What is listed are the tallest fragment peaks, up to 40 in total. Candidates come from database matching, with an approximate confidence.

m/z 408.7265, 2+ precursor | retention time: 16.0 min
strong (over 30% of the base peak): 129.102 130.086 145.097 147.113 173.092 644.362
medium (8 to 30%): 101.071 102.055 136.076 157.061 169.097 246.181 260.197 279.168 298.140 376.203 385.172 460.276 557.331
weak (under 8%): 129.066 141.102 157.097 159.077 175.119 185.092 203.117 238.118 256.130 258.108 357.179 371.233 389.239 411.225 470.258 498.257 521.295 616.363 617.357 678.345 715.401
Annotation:
  147.113 y1 +K
  260.197 y2 +I
  389.239 y3 +E
  460.276 y4 +A
  557.331 y5 +P
  279.168 y5²⁺
  644.362 y6 +S
  715.401 y7 +A
  173.092 b2 +TA
  357.179 b4 +SP
  129.102 y1-H2O
  130.086 y1-NH3
  371.233 y3-H2O
  145.097 a2
  141.102 int. PA-CO
  157.097 int. SP-CO
  159.077 int. AS
  169.097 int. PA
  185.092 int. SP
  238.118 int. ASP-H2O
  256.130 int. ASP
  298.140 int. PAE
  385.172 int. SPAE
  411.225 int. PAEI
  102.055 immonium E
Rank 1: TASPAEIK (prob. 99%)
Modified residues: none | Chemical formula: C35H61N9O13 | Calculated mass: 815.4389 Da | Mass error: -0.5 ppm | Bond coverage: 7 of 7 | Protein: Chlorophyll a-b binding protein, chloroplastic (D9Q98_008852, A0A9D4TIS0) | Protein positions: 78-85 | Species: Chlorella vulgaris | Order not fixed by the main ion series: none

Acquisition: The specimen is from Chlorella vulgaris. Sample conditions: material: whole cells; treatment: spark discharge; extract: pellet; time: directly processed. Proteins were digested with trypsin. Instrument = Q Exactive; fragmentation = HCD.